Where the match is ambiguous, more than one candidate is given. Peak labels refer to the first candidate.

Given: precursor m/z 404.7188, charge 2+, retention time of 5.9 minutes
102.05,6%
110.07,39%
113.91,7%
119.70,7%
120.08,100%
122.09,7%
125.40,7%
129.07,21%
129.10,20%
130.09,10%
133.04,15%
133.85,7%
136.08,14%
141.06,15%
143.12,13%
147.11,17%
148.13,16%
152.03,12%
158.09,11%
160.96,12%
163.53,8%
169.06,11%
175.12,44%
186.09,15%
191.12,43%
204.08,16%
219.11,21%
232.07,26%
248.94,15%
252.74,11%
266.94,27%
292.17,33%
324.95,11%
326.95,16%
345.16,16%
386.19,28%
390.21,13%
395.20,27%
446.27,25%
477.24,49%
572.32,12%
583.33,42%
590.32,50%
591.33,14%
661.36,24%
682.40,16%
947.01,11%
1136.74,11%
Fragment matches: 120.08 -> immonium F, 590.32 -> y5, 477.24 -> y4, 175.12 -> y1, 191.12 -> a2, 661.36 -> y6, 219.11 -> b2, 390.21 -> y3, 572.32 -> y5-H2O, 158.09 -> y1-NH3
Match: FALSSQR (prob. 0.98)
Mods: none
Molecular formula: C35H57N11O11
Error: -1.1 ppm
Matched intensity: 37%
Backbone bonds with an ion: 5 of 6
Residues whose order the peaks leave open: S5-Q6

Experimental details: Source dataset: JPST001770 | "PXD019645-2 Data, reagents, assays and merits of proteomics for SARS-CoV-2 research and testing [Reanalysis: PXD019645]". Peptides were generated by digestion with trypsin. Measurements were performed with Orbitrap Fusion Lumos as the instrument.